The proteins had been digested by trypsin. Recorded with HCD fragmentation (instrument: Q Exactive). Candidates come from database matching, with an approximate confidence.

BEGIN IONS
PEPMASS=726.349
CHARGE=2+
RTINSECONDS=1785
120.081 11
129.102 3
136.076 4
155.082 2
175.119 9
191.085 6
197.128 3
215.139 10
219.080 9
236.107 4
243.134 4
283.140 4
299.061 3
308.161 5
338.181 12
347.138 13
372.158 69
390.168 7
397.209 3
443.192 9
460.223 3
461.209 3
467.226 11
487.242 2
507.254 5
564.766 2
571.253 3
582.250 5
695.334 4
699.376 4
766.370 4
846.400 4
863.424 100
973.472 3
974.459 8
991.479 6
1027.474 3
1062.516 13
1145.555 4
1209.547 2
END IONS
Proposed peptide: EIM(ox)AQPALDEYR
Reliability: 99%
Monoisotopic mass: 1450.6762 Da
Explained intensity: 87%
Bonds covered: 10 of 11
Measured neutral mass: 1450.683 Da
Order not fixed by the main ion series: E1-I2
Fragment ions: 175.119 y1+ | 338.181 y2+ | 467.226 y3+ | 582.250 y4+ | 695.334 y5+ | 766.370 y6+ | 863.424 y7+ | 991.479 y8+ | 1062.516 y9+ | 1209.547 y10+ | 243.134 b2+ | 390.168 b3+ | 461.209 b4+ | 846.400 y7-NH3+ | 973.472 y8-H2O+ | 974.459 y8-NH3+ | 487.242 y8-H2O++ | 1145.555 y10-CH4SO+ | 372.158 b3-H2O+ | 397.209 b4-CH4SO+ | 443.192 b4-H2O+ | 571.253 b5-H2O+ | 215.139 a2+ | 191.085 internal-M(ox)A-CO | 219.080 internal-M(ox)A | 347.138 internal-M(ox)AQ | 460.223 internal-IM(ox)AQ | 136.076 immonium Y